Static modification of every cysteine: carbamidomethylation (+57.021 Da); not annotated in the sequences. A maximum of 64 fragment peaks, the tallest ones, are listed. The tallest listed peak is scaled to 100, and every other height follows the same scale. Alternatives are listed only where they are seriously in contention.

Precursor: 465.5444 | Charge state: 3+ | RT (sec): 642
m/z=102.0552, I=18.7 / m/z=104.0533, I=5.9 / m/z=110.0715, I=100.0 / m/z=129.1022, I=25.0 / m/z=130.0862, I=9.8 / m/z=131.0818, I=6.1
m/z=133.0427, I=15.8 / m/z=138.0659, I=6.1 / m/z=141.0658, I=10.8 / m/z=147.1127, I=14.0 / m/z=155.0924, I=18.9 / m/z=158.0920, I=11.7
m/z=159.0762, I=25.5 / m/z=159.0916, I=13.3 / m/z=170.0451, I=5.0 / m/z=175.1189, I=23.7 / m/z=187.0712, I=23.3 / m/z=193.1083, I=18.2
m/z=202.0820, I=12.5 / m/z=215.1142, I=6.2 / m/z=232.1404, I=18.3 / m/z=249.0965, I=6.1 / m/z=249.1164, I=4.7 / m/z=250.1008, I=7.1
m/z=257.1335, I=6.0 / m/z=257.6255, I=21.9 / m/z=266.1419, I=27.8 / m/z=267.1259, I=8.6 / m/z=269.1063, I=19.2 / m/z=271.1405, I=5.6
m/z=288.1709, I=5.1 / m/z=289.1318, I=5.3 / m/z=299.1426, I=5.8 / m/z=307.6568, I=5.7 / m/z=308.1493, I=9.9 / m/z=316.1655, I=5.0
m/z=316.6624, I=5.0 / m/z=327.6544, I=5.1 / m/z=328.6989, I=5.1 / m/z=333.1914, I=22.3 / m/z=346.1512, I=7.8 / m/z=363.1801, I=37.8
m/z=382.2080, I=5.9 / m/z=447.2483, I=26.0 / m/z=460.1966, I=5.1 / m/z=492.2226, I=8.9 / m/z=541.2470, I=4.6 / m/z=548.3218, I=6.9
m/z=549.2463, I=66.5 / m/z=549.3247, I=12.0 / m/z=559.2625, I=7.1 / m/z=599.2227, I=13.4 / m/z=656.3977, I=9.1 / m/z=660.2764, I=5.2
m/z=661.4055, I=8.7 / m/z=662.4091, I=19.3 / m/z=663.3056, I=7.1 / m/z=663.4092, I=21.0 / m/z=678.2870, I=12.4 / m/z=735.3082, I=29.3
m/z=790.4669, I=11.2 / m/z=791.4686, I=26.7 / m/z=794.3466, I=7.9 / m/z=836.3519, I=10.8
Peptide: CKNGVTGEGEMGR - 0.99
Modifications: only the fixed ones; Monoisotopic mass: 1393.6078 Da; Precursor error: +2.5 ppm; Share of listed intensity explained: 32%; Cleavages seen: 10 of 12; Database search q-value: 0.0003; Observed mass: 1393.611 Da
Peak labels:
- y1, 175.1189
- y2, 232.1404
- y3, 363.1801
- y4, 492.2226
- y5, 549.2463
- y6, 678.2870
- y7, 735.3082
- y8, 836.3519
- b2, 289.1318
- b4, 460.1966
- b5, 559.2625
- y1-NH3, 158.0920
- y2-NH3, 215.1142
- y3-NH3, 346.1512
- y6-H2O, 660.2764
- a1, 133.0427
- NGV internal, 271.1405
- immonium E, 102.0552
- immonium M, 104.0533

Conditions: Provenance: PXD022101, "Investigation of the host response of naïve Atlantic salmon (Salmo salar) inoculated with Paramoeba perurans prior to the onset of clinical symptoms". Sample: Salmo salar. Sample details: material: blood serum. Digestion was done with trypsin. The peptide ions were fragmented by HCD; the mass spectrometer was Q Exactive.